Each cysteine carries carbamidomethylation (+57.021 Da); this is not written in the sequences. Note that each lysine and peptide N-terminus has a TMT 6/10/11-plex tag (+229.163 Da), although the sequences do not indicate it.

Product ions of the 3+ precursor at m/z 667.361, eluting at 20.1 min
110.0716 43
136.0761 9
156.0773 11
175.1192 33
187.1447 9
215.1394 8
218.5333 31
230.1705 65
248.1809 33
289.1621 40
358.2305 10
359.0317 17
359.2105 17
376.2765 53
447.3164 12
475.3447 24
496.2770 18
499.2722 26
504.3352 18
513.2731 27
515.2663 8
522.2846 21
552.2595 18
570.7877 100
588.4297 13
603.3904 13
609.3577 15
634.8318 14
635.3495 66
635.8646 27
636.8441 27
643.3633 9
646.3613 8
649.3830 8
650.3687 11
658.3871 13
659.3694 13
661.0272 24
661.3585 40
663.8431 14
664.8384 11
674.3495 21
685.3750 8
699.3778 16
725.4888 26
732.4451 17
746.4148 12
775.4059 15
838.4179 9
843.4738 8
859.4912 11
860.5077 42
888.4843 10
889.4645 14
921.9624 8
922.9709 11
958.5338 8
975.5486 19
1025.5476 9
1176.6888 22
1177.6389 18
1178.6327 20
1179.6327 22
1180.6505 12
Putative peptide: RMEELHN(+0.98)QEVQK [firm]
Modified residues: deamidation on N7
Formula: C79[13C]8H144N22[15N]2O27S
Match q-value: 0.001
Precursor neutral mass: 1999.061 Da
Order not fixed by the main ion series: R1-E3, E9-V10
Identified fragments:
H immonium: 110.07
cleaved tag: 230.17
y1: 376.28
y2: 504.34
b6++: 513.27
b7++: 570.79
b3: 646.36
prec-H2O+++: 661.36
y4: 732.45
b4: 775.41
y5-NH3: 843.47
y5: 860.51
b5: 888.48
y6: 975.55
b6: 1025.55

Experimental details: Sample: Rattus norvegicus. Recorded for this sample: material: adenohypophysis; multiplexed conditions: negative control and GnRH (gonadorelin) treated. Digestion protease: trypsin. Mass spectrometer Q Exactive HF, fragmentation HCD.